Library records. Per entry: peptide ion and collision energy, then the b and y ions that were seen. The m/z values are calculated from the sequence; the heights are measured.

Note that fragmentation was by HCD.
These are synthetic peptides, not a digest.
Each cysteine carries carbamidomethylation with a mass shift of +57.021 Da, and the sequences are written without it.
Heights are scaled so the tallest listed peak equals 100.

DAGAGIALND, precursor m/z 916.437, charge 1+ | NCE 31
244.093=20 <b3>,
248.088=41 <y2>,
315.130=28 <b4>,
361.172=15 <y3>,
372.151=100 <b5>,
485.235=54 <b6>,
556.273=67 <b7>,
669.357=9 <b8>

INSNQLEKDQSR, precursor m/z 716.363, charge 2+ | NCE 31
175.119=13 <y1>,
228.134=35 <b2>,
262.151=12 <y2>,
315.166=11 <b3>,
390.210=57 <y3>,
429.209=6 <b4>,
502.262=7 <y8++>,
505.237=44 <y4>,
557.268=21 <b5>,
559.283=21 <y9++>,
602.799=91 <y10++>,
633.331=50 <y5>,
659.821=100 <y11++>,
670.352=5 <b6>,
762.374=73 <y6>,
799.394=2 <b7>,
875.458=69 <y7>,
927.489=2 <b8>,
1003.517=24 <y8>,
1042.516=13 <b9>,
1117.560=16 <y9>,
1170.575=4 <b10>,
1204.592=38 <y10>,
1318.635=7 <y11>

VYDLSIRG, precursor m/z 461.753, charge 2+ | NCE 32
232.140=2 <y2>,
263.139=7 <b2>,
345.224=4 <y3>,
378.166=8 <b3>,
432.257=20 <y4>,
545.341=45 <y5>,
660.367=100 <y6>,
823.431=43 <y7>

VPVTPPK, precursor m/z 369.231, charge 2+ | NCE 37
147.113=10 <y1>,
197.128=18 <b2>,
244.166=38 <y2>,
319.697=9 <y6++>,
341.218=100 <y3>,
397.245=1 <b4>,
442.266=26 <y4>,
541.334=6 <y5>,
638.387=4 <y6>

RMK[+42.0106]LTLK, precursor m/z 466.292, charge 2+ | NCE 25
147.113=57 <y1>,
260.197=27 <y2>,
336.697=18 <b5++>,
361.245=7 <y3>,
458.254=12 <b3>,
474.329=2 <y4>,
571.338=13 <b4>,
672.386=64 <b5>,
775.475=2 <y6>,
785.470=100 <b6>

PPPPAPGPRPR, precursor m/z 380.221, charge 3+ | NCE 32
175.119=2 <y1>,
195.113=9 <b2>,
272.172=3 <y2>,
340.204=23 <y6++>,
375.722=9 <y7++>,
424.248=86 <y8++>,
460.255=1 <b5>,
472.775=100 <y9++>,
521.301=15 <y10++>,
679.400=10 <y6>,
750.437=3 <y7>,
847.490=10 <y8>,
944.542=1 <y9>

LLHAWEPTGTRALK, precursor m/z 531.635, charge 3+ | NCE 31
147.113=31 <y1>,
227.175=31 <b2>,
260.197=3 <y2>,
311.179=9 <b5++>,
323.206=4 <y6++>,
364.234=59 <b3>,
375.700=4 <b6++>,
422.256=97 <y8++>,
424.227=13 <b7++>,
435.271=27 <b4>,
474.751=3 <b8++>,
486.777=4 <y9++>,
579.817=15 <y10++>,
588.383=10 <y5>,
615.336=42 <y11++>,
621.351=24 <b5>,
631.836=3 <b11++>,
645.404=74 <y6>,
683.865=63 <y12++>,
723.896=4 <b13++>,
746.452=83 <y7>,
750.393=49 <b6>,
843.505=100 <y8>,
972.547=18 <y9>,
1158.627=13 <y10>,
1229.664=4 <y11>

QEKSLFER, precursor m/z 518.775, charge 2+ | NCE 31
175.119=28 <y1>,
258.108=7 <b2>,
304.162=10 <y2>,
390.224=19 <y6++>,
451.230=36 <y3>,
454.745=3 <y7++>,
564.314=36 <y4>,
651.346=100 <y5>,
779.441=61 <y6>,
908.484=9 <y7>

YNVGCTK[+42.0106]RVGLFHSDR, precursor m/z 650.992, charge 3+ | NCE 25
175.119=5 <y1>,
257.622=1 <y4++>,
278.114=54 <b2>,
331.156=2 <y5++>,
377.182=12 <b3>,
416.209=1 <y7++>,
511.248=1 <b8++>,
514.237=4 <y4>,
543.794=3 <y9++>,
560.782=3 <b9++>,
628.847=4 <y10++>,
645.835=3 <b11++>,
661.305=5 <y5>,
679.370=8 <y11++>,
759.386=15 <y12++>,
774.389=1 <y6>,
787.898=100 <y13++>,
831.411=5 <y7>,
837.431=70 <y14++>,
888.928=1 <b15++>,
894.452=21 <y15++>,
930.479=2 <y8>,
1290.662=1 <b11>